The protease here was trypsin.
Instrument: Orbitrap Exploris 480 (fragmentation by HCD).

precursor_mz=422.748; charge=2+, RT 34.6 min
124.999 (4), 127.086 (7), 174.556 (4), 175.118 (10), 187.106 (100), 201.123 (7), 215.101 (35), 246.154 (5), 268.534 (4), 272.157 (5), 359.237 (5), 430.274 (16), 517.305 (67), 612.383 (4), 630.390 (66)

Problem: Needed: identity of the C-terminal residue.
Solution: R = arginine.

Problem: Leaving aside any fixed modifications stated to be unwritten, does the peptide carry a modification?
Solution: Modifications to report: none.

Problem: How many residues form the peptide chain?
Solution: Peptide length = 8 residues.

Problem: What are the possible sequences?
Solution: DVLSALAR
Certainty: very high

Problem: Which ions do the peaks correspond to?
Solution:
y1: 175.118
a2: 187.106
int(LS): 201.123
b2: 215.101
y2: 246.154
int(LSA): 272.157
y3: 359.237
y4: 430.274
y5: 517.305
y6-18: 612.383
y6: 630.390